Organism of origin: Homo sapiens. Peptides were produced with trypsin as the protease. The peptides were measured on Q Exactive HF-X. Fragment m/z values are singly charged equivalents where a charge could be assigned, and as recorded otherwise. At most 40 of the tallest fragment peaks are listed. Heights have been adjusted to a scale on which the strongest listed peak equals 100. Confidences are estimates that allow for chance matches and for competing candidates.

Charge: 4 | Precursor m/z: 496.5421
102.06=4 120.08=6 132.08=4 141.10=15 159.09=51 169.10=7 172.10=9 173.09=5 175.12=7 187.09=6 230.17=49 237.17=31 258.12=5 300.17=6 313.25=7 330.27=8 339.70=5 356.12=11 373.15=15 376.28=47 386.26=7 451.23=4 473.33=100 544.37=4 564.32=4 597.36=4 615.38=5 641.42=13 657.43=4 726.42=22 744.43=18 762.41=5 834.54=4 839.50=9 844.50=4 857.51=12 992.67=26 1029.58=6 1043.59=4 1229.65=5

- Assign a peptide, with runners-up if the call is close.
  EAWK(tmt)IWADIPAPK(tmt), probability 0.99

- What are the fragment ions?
  102.06 [a1] | 141.10 [PA-28 internal] | 159.09 [Imm-W] | 169.10 [PA internal] | 173.09 [a2] | 230.17 [intact tag] | 237.17 [y2^2+] | 258.12 [AW internal] | 300.17 [IW internal] | 373.15 [WAD internal] | 376.28 [y1] | 473.33 [y2] | 544.37 [y3] | 615.38 [AWK(tmt) internal] | 641.42 [y4] | 657.43 [WK(tmt)I internal] | 726.42 [b4-18] | 744.43 [b4] | 839.50 [b5-18] | 857.51 [b5] | 1043.59 [b6] | 1229.65 [b8]

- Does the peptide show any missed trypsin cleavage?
  1; cleavage was missed after K4.